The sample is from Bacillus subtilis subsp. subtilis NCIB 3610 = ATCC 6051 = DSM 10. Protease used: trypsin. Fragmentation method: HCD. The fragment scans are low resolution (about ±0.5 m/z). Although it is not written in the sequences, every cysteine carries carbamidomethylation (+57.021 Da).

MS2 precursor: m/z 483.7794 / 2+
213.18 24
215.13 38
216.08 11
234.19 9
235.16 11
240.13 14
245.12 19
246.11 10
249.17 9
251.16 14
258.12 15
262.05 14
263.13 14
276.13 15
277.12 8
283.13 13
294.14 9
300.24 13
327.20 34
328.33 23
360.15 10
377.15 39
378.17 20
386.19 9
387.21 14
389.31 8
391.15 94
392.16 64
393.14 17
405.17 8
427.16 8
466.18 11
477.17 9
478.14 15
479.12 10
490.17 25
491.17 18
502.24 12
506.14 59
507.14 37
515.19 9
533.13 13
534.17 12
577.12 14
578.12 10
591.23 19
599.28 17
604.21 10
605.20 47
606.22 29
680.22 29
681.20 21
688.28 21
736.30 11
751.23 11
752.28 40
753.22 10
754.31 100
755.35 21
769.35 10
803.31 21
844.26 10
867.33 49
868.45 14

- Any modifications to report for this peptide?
  No modifications to list.

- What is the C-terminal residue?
  Lysine, i.e. K.

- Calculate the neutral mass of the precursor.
  The m/z less the proton mass (1.00728), all multiplied by 2, is 965.544 Da.

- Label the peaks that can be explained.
  b2 (213.18) | y2 (276.13) | y3 (377.15) | b4 (477.17) | y4 (490.17) | y5 (591.23) | y6-H2O (736.30) | y6 (754.31) | y6 iso1 (755.35) | y7 (867.33) | y7 iso1 (868.45)

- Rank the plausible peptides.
  VIYTLTEK
Conf.: confident, 99%

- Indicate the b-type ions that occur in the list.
  b2 and b4.

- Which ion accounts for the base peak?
  m/z 754.31 is identified as y6, representing the last 6 residues (YTLTEK), charge 1+.

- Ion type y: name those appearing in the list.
  y2, y3, y4, y5, y6 and y7.